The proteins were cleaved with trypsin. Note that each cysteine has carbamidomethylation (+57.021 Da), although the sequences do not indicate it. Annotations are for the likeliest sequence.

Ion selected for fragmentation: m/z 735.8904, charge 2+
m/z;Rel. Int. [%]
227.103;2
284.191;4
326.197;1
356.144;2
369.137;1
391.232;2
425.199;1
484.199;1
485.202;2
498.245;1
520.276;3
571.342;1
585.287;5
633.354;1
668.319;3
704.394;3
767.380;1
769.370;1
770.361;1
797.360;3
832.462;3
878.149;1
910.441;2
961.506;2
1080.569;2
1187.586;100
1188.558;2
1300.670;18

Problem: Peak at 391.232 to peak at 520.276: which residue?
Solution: The separation is 129.044, consistent with glutamate (E) at residue mass 129.043.

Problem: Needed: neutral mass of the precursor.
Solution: It is 1469.766 Da, since (m/z − 1.00728) × 2 gives that value.

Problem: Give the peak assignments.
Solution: 391.232 = y3, 520.276 = y4, 633.354 = y5, 704.394 = y6, 832.462 = y7, 961.506 = y8, 1187.586 = y10, 1300.670 = y11, 284.191 = b3, 767.380 = b7, 1080.569 = b10, 585.287 = y10-H2O 2+, 227.103 = int(PE), 356.144 = int(PEE), 484.199 = int(PEEQ), 668.319 = int(PEEQAI)

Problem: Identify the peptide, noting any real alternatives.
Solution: GIIPEEQAIELMK
Confidence in the match: confident